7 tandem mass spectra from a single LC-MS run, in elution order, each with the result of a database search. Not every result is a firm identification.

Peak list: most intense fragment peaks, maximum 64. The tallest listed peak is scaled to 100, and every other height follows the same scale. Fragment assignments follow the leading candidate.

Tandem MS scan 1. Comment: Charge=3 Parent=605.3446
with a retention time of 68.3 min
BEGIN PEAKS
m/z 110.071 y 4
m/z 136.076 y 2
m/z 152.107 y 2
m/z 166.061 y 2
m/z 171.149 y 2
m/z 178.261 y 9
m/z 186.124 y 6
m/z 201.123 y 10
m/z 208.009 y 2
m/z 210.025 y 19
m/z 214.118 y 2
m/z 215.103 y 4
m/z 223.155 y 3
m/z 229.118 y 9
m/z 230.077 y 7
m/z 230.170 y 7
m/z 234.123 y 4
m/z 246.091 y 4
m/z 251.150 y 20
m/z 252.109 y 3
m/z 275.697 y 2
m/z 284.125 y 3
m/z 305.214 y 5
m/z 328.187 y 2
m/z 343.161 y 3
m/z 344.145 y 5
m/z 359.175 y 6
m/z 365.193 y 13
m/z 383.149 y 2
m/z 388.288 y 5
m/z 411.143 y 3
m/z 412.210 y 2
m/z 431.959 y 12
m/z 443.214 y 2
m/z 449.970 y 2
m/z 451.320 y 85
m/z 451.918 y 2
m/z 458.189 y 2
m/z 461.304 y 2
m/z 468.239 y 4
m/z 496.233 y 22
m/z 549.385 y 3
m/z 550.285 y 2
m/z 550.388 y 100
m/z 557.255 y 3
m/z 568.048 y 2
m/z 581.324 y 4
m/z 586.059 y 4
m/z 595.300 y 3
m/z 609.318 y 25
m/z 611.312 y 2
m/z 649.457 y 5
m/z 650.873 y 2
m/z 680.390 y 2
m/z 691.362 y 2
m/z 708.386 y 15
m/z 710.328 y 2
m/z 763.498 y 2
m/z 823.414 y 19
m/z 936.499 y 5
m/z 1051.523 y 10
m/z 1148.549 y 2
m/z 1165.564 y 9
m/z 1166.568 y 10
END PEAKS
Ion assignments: 110.071 is immonium H; 186.124 is NV-CO internal; 201.123 is DL-CO internal; 214.118 is NV internal; 215.103 is VD internal; 223.155 is a_2; 229.118 is DL internal; 230.077 is DN internal; 246.091 is NM internal; 251.150 is b_2; 252.109 is HN internal; 275.697 is y_2^2+; 305.214 is cleaved tag; 328.187 is IVD internal; 343.161 is LDN internal; 344.145 is DLD internal; 359.175 is NMI internal; 365.193 is b_3; 383.149 is HNM internal; 412.210 is b_7^2+; 443.214 is VDLD internal; 451.320 is y_1; 458.189 is DLDN internal; 468.239 is a_4; 496.233 is b_4; 550.388 is y_2; 581.324 is a_5; 609.318 is b_5; 649.457 is y_3; 680.390 is a_6; 691.362 is b_6-NH3; 708.386 is b_6; 763.498 is y_4; 823.414 is b_7; 936.499 is b_8; 1051.523 is b_9; 1148.549 is b_10-NH3; 1165.564 is b_10; 1166.568 is b_10 M+1
Potential peptides: {"LHNMIVDLDNVVK(tmtpro)": 0.99}
Chemical formula: C74[13C]7H137N19[15N]2O23S; Share of listed intensity explained: 81%; Backbone bonds with an ion: 11 of 12; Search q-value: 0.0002; Neutral mass: 1813.012 Da

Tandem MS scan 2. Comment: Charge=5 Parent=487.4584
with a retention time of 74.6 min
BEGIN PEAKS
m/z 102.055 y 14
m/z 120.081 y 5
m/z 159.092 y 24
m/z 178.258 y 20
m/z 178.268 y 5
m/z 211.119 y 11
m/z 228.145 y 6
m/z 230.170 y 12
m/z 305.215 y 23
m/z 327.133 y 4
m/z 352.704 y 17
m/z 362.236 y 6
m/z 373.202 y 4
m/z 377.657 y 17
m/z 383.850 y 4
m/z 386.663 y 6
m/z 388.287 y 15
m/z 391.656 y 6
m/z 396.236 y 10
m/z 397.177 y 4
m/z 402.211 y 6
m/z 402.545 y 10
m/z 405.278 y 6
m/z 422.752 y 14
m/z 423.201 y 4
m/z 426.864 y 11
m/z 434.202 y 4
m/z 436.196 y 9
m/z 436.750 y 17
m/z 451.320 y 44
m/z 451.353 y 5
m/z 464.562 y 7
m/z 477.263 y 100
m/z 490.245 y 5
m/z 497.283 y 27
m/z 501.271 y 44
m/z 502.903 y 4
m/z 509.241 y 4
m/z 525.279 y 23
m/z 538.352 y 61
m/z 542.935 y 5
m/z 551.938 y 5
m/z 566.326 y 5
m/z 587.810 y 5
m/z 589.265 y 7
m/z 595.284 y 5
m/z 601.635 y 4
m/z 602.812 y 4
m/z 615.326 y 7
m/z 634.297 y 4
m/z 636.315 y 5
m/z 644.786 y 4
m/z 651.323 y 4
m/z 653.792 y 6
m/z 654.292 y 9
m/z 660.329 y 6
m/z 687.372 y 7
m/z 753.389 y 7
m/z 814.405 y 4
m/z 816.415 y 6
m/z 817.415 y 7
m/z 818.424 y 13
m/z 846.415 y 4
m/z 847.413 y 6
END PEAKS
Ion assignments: 102.055 is immonium E; 159.092 is immonium W; 228.145 is AR internal; 305.215 is cleaved tag; 352.704 is b_4^2+; 362.236 is b_1; 396.236 is ARPA internal; 436.750 is b_6^2+; 451.320 is y_1; 477.263 is b_2; 501.271 is b_7^2+; 538.352 is y_2; 602.812 is y_7^2+; 615.326 is b_9^2+; 651.323 is y_8-H2O^2+; 660.329 is y_8^2+; 687.372 is b_4-NH3; 818.424 is y_4
Potential peptides: {"(tmtpro)-GDARPAEIDSLWEISK(tmtpro), carrying a calcium ion in place of two protons (+37.947 Da) at an undetermined site": 0.90}
Neutral mass: 2432.256 Da

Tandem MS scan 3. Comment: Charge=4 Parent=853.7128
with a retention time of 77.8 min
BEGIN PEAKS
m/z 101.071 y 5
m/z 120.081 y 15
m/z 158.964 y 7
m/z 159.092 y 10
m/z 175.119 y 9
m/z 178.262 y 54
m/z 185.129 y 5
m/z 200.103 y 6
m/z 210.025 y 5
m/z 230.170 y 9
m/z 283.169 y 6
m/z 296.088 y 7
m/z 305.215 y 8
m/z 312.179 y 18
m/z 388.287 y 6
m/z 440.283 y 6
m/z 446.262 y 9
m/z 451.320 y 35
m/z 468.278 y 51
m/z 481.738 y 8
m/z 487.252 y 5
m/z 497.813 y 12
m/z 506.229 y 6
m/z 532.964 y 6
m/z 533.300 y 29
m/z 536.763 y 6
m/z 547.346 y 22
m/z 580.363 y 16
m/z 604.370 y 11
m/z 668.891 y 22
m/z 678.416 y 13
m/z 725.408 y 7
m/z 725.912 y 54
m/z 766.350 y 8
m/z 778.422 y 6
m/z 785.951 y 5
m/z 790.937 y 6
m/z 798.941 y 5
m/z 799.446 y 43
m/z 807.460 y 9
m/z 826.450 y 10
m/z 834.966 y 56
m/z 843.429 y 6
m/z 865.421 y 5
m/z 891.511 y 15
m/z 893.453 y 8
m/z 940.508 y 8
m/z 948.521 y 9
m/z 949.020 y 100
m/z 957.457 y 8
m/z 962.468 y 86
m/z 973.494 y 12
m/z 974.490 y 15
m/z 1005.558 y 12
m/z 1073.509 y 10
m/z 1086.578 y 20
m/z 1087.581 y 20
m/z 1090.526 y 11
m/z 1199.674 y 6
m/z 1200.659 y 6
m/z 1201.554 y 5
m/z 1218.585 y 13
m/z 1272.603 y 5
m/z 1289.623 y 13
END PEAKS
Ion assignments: 101.071 is immonium Q; 120.081 is immonium F; 175.119 is y_1; 185.129 is AI internal; 200.103 is AQ internal; 305.215 is cleaved tag; 312.179 is y_2; 481.738 is y_8^2+; 497.813 is b_3^2+; 536.763 is y_9-H2O^2+; 547.346 is b_4^2+; 604.370 is b_5^2+; 668.891 is b_6^2+; 725.912 is b_7^2+; 766.350 is y_6; 790.937 is b_8-NH3^2+; 799.446 is b_8^2+; 826.450 is b_9-NH3^2+; 834.966 is b_9^2+; 865.421 is y_7; 891.511 is b_10^2+; 940.508 is b_11-NH3^2+; 949.020 is b_11^2+; 962.468 is y_8; 1005.558 is b_12^2+; 1073.509 is y_9-NH3; 1090.526 is y_9; 1201.554 is y_10-NH3; 1218.585 is y_10; 1272.603 is y_11-NH3; 1289.623 is y_11
Potential peptides: {"(tmtpro)-QK(tmtpro)EVNENFAIDLIAQQPVN(-nh3)EVEHR": 0.65}
Neutral mass: 3410.822 Da

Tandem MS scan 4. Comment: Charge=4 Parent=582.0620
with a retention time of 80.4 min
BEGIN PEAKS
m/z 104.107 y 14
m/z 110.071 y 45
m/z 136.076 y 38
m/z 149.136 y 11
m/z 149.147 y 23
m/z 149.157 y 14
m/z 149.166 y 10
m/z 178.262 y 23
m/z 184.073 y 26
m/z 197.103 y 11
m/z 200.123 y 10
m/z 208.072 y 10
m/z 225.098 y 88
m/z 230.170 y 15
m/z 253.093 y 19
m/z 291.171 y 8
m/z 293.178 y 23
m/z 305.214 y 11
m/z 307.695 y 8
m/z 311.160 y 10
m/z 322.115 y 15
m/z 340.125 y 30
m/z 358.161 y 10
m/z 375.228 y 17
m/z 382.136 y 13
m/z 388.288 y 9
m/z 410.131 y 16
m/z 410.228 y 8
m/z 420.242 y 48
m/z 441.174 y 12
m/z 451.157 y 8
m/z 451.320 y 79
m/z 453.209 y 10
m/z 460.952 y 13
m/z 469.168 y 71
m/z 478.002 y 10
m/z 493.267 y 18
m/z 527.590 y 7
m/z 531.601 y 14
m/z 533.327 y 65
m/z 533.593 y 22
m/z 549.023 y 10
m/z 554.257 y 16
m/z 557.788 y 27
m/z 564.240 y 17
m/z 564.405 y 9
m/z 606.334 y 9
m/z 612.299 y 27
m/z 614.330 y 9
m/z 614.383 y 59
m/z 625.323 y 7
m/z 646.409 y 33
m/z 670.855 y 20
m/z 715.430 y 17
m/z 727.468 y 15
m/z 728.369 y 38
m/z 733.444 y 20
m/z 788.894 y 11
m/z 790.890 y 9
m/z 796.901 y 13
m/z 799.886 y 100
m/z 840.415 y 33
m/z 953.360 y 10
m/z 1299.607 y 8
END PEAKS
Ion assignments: nothing assigned
Potential peptides: no reliable match
Neutral mass: 2324.219 Da

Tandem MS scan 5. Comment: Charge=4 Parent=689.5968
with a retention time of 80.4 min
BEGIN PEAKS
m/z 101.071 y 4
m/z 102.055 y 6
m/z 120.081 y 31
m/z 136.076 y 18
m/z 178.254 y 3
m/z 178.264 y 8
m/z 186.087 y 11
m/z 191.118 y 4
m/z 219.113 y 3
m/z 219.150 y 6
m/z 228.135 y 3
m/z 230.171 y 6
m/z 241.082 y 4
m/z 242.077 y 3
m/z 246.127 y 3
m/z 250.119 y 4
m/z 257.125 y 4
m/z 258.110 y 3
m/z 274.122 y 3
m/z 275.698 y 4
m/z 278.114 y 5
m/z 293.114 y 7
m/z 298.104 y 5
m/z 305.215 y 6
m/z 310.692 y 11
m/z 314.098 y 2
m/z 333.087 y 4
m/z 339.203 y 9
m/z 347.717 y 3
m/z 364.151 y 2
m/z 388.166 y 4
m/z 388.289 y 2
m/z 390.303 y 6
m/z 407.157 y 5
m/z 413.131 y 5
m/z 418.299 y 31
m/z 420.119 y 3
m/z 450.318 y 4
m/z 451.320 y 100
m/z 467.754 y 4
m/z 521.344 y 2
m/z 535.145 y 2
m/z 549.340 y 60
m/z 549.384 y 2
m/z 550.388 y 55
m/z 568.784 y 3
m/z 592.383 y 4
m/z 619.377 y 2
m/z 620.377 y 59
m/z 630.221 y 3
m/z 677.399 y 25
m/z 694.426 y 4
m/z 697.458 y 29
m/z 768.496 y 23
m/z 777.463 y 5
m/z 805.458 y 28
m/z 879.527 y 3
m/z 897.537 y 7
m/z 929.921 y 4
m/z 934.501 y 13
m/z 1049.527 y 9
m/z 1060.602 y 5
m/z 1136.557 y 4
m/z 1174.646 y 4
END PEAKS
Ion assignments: 101.071 is immonium Q; 102.055 is immonium E; 120.081 is immonium F; 136.076 is immonium Y; 186.087 is GQ internal; 191.118 is AF-CO internal; 219.113 is AF internal; 228.135 is IN internal; 246.127 is C(cam)I-CO internal; 250.119 is NY-CO internal; 257.125 is AGQ internal; 258.110 is QE internal; 274.122 is C(cam)I internal; 275.698 is y_2^2+; 278.114 is NY internal; 293.114 is YE internal; 305.215 is cleaved tag; 333.087 is N(deam)GC(cam) internal; 364.151 is YEA internal; 388.166 is C(cam)IN internal; 390.303 is a_1; 407.157 is NYE internal; 418.299 is b_1; 420.119 is SN(deam)GC(cam) internal; 451.320 is y_1; 521.344 is a_2; 549.340 is b_2; 550.388 is y_2; 592.383 is a_3; 620.377 is b_3; 677.399 is b_4; 697.458 is y_3; 768.496 is y_4; 777.463 is a_5; 805.458 is b_5; 879.527 is y_5-H2O; 897.537 is y_5; 934.501 is b_6; 1049.527 is b_7; 1060.602 is y_6; 1136.557 is b_8; 1174.646 is y_7
Potential peptides: {"(tmtpro)-LMAGQEDSN(deam)GC(cam)INYEAFVK(tmtpro)": 0.90}
Chemical formula: C107[13C]14H189N25[15N]4O39S2; Share of listed intensity explained: 86%; Backbone bonds with an ion: 15 of 18; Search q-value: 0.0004; Neutral mass: 2754.358 Da

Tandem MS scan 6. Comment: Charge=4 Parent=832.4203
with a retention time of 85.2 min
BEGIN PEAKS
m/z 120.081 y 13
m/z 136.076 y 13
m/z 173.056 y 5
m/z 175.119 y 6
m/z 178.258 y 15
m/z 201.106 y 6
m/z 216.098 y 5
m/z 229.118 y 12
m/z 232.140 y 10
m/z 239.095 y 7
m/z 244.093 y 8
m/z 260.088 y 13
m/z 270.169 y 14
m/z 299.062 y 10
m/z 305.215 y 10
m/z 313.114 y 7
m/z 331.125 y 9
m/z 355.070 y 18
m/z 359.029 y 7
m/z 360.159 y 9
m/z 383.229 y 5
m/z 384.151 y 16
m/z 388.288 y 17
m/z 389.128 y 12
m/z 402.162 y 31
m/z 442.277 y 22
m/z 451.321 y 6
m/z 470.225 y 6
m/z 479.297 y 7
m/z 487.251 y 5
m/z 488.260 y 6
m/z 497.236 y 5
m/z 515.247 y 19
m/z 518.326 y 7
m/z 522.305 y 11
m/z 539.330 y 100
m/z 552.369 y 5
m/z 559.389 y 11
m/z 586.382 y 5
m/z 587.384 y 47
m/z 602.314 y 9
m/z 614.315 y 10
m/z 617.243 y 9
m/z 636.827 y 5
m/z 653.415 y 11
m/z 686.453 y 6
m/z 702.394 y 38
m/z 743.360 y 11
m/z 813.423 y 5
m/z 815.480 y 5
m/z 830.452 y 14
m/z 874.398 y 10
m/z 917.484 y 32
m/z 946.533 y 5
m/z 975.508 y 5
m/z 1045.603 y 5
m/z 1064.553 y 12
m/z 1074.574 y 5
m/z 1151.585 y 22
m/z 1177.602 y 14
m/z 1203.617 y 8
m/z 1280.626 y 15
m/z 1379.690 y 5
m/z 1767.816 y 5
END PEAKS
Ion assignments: 120.081 is immonium F; 136.076 is immonium Y; 173.056 is GD internal; 175.119 is y_1; 216.098 is SQ internal; 229.118 is VE internal; 232.140 is y_2; 244.093 is GDA internal; 260.088 is b_3; 270.169 is y_5^2+; 305.215 is cleaved tag; 313.114 is b_4-H2O; 331.125 is b_4; 360.159 is VEM internal; 384.151 is b_5-H2O; 389.128 is PMC(cam) internal; 402.162 is b_5; 442.277 is y_4; 487.251 is a_6; 497.236 is b_6-H2O; 515.247 is b_6; 522.305 is y_5-NH3; 539.330 is y_5; 587.384 is PGK(tmtpro) internal; 614.315 is b_7; 617.243 is PMC(cam)VE internal; 686.453 is VPGK(tmtpro) internal; 702.394 is y_6; 743.360 is b_8; 813.423 is y_7-NH3; 815.480 is PGK(tmtpro)PM internal; 830.452 is y_7; 874.398 is b_9; 917.484 is y_8; 975.508 is PGK(tmtpro)PMC(cam) internal; 1064.553 is y_9; 1151.585 is y_10; 1177.602 is y_18^2+; 1280.626 is y_11; 1379.690 is y_12; 1767.816 is y_15
Potential peptides: {"SGDAAIVEMVPGK(tmtpro)PMC(cam)VESFSQYPPLGR": 0.99}
Chemical formula: C140[13C]7H233N35[15N]2O44S3; Share of listed intensity explained: 77%; Backbone bonds with an ion: 20 of 27; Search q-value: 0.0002; Neutral mass: 3325.652 Da

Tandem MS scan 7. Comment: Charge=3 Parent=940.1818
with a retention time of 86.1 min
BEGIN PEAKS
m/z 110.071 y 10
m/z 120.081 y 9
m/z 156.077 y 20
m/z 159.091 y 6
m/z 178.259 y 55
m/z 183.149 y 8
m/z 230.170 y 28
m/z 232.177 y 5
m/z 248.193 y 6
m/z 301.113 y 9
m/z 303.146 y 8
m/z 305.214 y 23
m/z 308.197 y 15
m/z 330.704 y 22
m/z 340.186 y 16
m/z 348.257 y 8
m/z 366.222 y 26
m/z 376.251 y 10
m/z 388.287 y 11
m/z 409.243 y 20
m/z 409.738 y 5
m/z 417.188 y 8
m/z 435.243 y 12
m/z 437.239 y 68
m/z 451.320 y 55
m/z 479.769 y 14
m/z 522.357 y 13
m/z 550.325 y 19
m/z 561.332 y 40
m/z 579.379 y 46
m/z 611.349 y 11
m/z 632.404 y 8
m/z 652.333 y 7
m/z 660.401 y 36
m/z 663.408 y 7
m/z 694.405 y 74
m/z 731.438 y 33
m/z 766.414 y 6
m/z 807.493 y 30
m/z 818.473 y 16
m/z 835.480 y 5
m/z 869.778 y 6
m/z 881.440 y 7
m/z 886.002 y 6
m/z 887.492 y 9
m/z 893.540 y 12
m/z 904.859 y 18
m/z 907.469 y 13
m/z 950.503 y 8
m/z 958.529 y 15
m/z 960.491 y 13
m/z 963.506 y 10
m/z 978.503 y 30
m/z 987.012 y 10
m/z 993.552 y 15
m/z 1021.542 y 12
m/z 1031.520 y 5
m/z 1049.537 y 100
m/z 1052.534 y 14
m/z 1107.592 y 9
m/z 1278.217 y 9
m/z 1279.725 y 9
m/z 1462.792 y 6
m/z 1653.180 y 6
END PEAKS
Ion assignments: 301.113 is NGE internal; 305.214 is cleaved tag; 340.186 is PEI internal; 348.257 is a_1; 376.251 is b_1; 437.239 is PPEI internal; 451.320 is y_1; 522.357 is y_2; 561.332 is b_3; 579.379 is y_3; 632.404 is a_4; 660.401 is b_4; 694.405 is y_4; 731.438 is b_5; 807.493 is y_5; 818.473 is b_6; 950.503 is a_7; 960.491 is b_7-H2O; 978.503 is b_7; 993.552 is y_7; 1021.542 is a_8; 1031.520 is b_8-H2O; 1049.537 is b_8; 1107.592 is y_8
Potential peptides: {"(tmtpro)-AGQVASC(cam)AQPPEIPNGEIN(deam)GAK(tmtpro) as its M+1 isotope": 0.90}
Chemical formula: C108[13C]14H199N29[15N]4O40S; Share of listed intensity explained: 58%; Backbone bonds with an ion: 14 of 21; Neutral mass: 2817.524 Da (M+1 peak)

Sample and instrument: The sample was obtained from Mus musculus. The sample: material: heart. The proteins underwent trypsin digestion. Tandem mass spectra were obtained on Orbitrap Fusion Lumos by means of HCD fragmentation.